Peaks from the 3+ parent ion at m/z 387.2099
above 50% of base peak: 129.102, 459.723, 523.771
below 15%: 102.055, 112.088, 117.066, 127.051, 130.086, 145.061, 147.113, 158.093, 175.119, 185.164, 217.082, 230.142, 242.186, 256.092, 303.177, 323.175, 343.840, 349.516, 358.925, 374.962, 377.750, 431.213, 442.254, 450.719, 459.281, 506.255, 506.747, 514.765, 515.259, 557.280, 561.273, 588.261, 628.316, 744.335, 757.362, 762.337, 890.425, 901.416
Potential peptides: {"IKGSEADRQR": 0.99}
Molecular formula: C46H82N18O17
Calculated mass: 1158.6105 Da
Matched intensity: 72%
Backbone bonds with an ion: 7 of 9
Protein: Methionine--tRNA ligase, cytoplasmic (MARS1, P56192)
Species: Homo sapiens
Order not fixed by the main ion series: S4-E5, A6-D7
Labelled peaks:
imm E	102.055
imm R-NH3	112.088
internal GS-CO	117.066
internal GS-H2O	127.051
internal GS	145.061
y1-NH3+	158.093
y1+	175.119
internal SE	217.082
y3++	230.142
b2+	242.186
y2+	303.177
y5++	323.175
y9+++	349.516
y7++	431.213
y3-NH3+	442.254
y8-H2O++	450.719
y3+	459.281
y8++	459.723
y9-H2O++	514.765
y9-NH3++	515.259
y9++	523.771
y4-NH3+	557.280
y5-NH3+	628.316
y6-NH3+	757.362
y8-NH3+	901.416

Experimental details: This one is from Homo sapiens. The sample: strain: HCC1143; material: cells; extract: HLA class I bound peptides (immunoprecipitation); method: Q Exactive. MS/MS fragmentation: HCD.